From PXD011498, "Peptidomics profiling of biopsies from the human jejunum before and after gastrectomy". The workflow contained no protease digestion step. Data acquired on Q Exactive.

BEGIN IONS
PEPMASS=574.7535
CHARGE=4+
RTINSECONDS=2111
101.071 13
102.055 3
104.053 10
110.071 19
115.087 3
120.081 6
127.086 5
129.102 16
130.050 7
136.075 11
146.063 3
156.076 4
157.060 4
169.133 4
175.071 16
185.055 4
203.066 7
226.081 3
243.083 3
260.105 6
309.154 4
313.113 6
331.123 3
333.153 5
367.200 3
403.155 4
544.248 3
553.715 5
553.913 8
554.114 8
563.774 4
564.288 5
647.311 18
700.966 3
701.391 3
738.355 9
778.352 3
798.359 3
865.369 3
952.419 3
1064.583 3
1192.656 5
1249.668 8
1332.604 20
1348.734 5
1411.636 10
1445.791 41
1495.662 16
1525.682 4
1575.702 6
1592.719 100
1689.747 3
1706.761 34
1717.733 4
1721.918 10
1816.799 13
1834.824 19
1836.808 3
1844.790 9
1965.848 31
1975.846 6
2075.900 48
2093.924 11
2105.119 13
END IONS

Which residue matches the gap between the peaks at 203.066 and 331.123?
The spacing comes out at 128.057. That corresponds to glutamine (Q), residue mass 128.059.

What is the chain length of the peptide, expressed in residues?
A total of 19 residues.

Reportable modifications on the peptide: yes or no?
Modifications to report: none.

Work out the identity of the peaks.
647.311 [y5], 778.352 [y6 +M], 952.419 [y8 +SS], 1332.604 [y11 +SRH], 1495.662 [y12 +Y], 1592.719 [y13 +P], 1706.761 [y14 +N], 1834.824 [y15 +Q], 1965.848 [y16 +M], 2093.924 [y17 +Q], 203.066 [b2 +DS], 331.123 [b3 +Q], 1575.702 [y13-NH3], 1689.747 [y14-NH3], 1816.799 [y15-H2O], 2075.900 [y17-H2O], 185.055 [b2-H2O], 313.113 [b3-H2O], 175.071 [a2], 260.105 [internal QM], 101.071 [immonium Q], 104.053 [immonium M], 110.071 [immonium H], 136.075 [immonium Y]

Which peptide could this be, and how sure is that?
DSQMQNPYSRHSSMPRPDY
Probability correct: 99%